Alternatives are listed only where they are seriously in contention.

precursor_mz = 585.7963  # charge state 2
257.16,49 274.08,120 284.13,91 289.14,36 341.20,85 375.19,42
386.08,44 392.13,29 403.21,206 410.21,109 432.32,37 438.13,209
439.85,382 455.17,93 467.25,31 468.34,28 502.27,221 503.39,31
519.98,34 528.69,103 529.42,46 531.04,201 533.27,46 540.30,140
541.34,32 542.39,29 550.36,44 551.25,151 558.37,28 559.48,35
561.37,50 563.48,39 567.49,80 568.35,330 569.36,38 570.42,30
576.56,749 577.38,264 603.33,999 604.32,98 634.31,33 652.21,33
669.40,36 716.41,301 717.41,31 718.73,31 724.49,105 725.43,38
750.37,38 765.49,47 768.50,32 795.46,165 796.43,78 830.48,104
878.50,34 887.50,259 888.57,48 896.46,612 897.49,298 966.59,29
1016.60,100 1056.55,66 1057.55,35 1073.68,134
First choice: PGEGNITVNNR
Posterior probability: 0.99
Mass error: -0.7 ppm | Taxon: Staphylococcus aureus | Specificity: one end was not made by the enzyme
Peak assignments: 284.13 -> b3, 289.14 -> y2, 341.20 -> b4, 403.21 -> y3, 438.13 -> b5-NH3, 455.17 -> b5, 502.27 -> y4, 503.39 -> y4+i, 540.30 -> a6, 550.36 -> b6-H2O, 551.25 -> b6-NH3, 568.35 -> b6, 569.36 -> b6+i, 576.56 -> precursor-H2O^2, 603.33 -> y5, 604.32 -> y5+i, 652.21 -> b7-NH3, 669.40 -> b7, 716.41 -> y6, 717.41 -> y6+i, 750.37 -> b8-H2O, 768.50 -> b8, 830.48 -> y7, 887.50 -> y8, 888.57 -> y8+i, 1016.60 -> y9, 1056.55 -> y10-NH3, 1057.55 -> y10-NH3+i, 1073.68 -> y10

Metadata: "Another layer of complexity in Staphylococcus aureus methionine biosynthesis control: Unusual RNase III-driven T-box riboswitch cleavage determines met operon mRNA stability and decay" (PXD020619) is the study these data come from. Source species: Staphylococcus aureus subsp. aureus str. Newman. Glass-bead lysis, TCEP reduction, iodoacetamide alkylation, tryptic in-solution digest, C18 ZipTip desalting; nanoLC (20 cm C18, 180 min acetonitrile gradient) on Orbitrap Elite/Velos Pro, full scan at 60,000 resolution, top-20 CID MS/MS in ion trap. Protein digestion was performed with trypsin. Fragmentation was carried out by CID. Fragment m/z values are accurate only to about 0.5.